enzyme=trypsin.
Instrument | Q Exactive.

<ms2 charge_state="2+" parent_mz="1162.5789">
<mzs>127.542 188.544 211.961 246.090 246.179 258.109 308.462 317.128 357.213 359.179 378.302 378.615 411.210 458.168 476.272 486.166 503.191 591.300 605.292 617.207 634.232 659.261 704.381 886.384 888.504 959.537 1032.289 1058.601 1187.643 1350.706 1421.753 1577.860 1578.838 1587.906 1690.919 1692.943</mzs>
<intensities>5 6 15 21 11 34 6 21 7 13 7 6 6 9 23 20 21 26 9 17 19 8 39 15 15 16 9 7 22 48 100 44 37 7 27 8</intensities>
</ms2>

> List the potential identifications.
ADAMNMLGVAYEVAAILDTEVK
Confidence: near certain

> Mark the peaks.
246.179: y2 +VK
476.272: y4 +TE
591.300: y5 +D
704.381: y6 +L
888.504: y8 +AI
959.537: y9 +A
1058.601: y10 +V
1187.643: y11 +E
1350.706: y12 +Y
1421.753: y13 +A
1577.860: y15 +GV
1690.919: y16 +L
258.109: b3 +ADA
503.191: b5 +MN
634.232: b6 +M
357.213: y3-H2O
486.166: b5-NH3
617.207: b6-NH3
886.384: b9-NH3
246.090: int. MN
317.128: int. AMN

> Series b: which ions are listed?
b3, b5 and b6.

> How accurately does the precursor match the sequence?
Error in ppm: -0.3 (calculated m/z 1162.5793).

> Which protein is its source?
Phenylalanine--tRNA ligase beta subunit (pheT, P17922), residues 174 to 195.